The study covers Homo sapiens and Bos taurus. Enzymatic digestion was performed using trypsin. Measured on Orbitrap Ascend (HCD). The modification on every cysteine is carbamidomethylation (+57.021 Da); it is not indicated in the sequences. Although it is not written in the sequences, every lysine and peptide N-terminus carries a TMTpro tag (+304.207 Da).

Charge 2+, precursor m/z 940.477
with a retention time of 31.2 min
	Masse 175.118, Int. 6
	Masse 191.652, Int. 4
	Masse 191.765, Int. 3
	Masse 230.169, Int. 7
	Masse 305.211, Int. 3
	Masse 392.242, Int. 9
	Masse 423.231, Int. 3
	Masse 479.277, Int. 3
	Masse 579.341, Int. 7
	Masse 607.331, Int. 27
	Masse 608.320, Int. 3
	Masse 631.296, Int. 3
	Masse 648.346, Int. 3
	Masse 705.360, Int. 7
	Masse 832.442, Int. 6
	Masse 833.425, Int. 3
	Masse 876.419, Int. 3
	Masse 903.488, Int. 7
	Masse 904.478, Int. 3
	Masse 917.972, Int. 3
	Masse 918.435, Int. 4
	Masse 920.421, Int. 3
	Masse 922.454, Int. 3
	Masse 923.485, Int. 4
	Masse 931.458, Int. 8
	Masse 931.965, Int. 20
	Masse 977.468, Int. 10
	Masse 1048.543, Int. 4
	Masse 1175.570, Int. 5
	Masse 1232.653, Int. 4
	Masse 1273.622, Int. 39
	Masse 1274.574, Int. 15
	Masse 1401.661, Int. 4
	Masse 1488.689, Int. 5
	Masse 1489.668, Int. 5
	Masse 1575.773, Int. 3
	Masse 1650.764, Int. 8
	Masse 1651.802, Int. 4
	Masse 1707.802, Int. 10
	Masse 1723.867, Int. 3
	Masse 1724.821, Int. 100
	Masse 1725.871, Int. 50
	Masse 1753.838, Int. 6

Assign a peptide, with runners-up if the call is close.
SSQPQAGSQGPQTFR
Estimated probability: 0.99

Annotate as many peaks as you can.
175.118 → y1 +R
423.231 → y3 +TF
648.346 → y5 +PQ
705.360 → y6 +G
833.425 → y7 +Q
977.468 → y9 +GS
1273.622 → y12 +PQA
1401.661 → y13 +Q
1488.689 → y14 +S
392.242 → b1 +S
479.277 → b2 +S
607.331 → b3 +Q
832.442 → b5 +PQ
903.488 → b6 +A
1175.570 → b9 +GSQ
579.341 → a3
931.458 → p-18^2+
931.965 → p-17^2+
305.211 → whole tag

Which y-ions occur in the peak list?
y1, y3, y5, y6, y7, y9, y12, y13 and y14.

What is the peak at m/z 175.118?
That's y1 at m/z 175.118, in other words the last residue (R), charge 1+.

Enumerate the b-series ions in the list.
b1, b2, b3, b5, b6 and b9.

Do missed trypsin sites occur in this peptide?
No missed cleavages.